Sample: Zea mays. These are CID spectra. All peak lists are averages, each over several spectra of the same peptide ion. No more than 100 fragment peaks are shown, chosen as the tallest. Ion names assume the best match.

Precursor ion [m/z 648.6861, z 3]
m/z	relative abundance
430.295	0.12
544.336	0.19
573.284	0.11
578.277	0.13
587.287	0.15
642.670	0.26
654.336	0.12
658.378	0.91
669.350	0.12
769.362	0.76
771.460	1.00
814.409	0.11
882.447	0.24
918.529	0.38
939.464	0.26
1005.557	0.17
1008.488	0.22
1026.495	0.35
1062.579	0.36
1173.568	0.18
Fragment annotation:
y4: 430.30
y5: 544.34
y6: 658.38
y7: 771.46
y8: 918.53
y9: 1005.56
y10: 1062.58
b6: 654.34
b7: 769.36
b8: 882.45
b9: 939.46
b10: 1026.50
b11: 1173.57
b11^2: 587.29
b15^2: 814.41
b10-18: 1008.49
b11-18^2: 578.28
prec-18^3: 642.67
Proposed peptide: IKGEPEDLGSFINNLLGK [0.99]
Modifications: none | Molecular formula: C87H142N22O28 | Calculated monoisotopic mass: 1943.0364 Da | Bond coverage: 10 of 17